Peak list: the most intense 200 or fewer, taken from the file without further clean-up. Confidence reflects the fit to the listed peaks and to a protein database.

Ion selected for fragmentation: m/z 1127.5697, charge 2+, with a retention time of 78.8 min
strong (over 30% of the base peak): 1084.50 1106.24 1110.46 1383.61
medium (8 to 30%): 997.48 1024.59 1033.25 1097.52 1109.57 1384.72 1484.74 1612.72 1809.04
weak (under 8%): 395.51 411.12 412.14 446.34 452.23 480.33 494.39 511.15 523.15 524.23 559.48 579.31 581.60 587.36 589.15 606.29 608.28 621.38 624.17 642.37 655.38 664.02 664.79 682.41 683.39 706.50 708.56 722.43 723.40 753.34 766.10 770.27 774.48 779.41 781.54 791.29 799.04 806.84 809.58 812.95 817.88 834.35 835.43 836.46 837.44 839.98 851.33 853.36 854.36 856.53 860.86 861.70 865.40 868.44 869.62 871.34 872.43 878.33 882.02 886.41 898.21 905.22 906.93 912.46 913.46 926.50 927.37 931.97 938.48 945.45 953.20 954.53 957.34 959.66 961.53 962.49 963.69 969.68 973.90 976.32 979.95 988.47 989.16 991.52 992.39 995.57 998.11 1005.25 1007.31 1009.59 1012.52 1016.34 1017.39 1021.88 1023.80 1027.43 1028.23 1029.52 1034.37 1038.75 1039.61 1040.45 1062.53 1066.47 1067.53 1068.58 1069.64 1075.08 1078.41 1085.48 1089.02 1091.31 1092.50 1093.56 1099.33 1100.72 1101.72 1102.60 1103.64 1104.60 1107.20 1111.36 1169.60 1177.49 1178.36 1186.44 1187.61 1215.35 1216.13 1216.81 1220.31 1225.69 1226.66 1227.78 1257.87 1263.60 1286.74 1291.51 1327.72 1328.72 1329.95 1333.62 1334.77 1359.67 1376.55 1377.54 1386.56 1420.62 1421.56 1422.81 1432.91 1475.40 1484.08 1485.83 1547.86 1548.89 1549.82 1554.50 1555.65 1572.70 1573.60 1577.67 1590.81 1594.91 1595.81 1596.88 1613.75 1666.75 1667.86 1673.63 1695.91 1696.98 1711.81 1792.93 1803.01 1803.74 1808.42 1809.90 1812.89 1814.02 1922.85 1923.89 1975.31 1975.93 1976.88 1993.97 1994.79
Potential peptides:
  NDVITVQTPAFAESVTEGDVR(+6) | 99%
Elemental formula: C90[13C]6H154N26O36
Share of listed intensity explained: 20%
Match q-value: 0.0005
Protein match: Dihydrolipoyllysine-residue succinyltransferase component of 2-oxoglutarate dehydrogenase complex, mitochondrial (Dlst, Q9D2G2)
Location: 69-89
Taxon: Mus musculus
Measured neutral mass: 2253.125 Da
Fragment matches:
ion	m/z
b6	642.37
y6	682.41
y6 13C	683.39
b7	770.27
y8-NH3	851.33
b8-H2O	853.36
y8	868.44
y8 13C	869.62
b8	871.34
b8 13C	872.43
y9	997.48
y10	1068.58
y10 13C	1069.64
y13	1383.61
y13 13C	1384.72
b13	1386.56
y14	1484.74
y14 13C	1485.83
y15-H2O	1594.91
y15	1612.72
y15 13C	1613.75
b16	1673.63
y16	1711.81
y17	1812.89
y17 13C	1814.02

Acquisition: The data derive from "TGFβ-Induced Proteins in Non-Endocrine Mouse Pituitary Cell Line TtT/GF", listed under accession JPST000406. The sample comes from Mus musculus. Sample details: strain: TtT/GF; material: cultured cells; silac mix: vehicle (light) and SB431542 TGFβ receptor I inhibitor (heavy); fraction: fraction 1. The peptides result from digestion with trypsin. Tandem mass spectra were obtained on LTQ Orbitrap. Expect fragment mass errors of up to 0.5 m/z.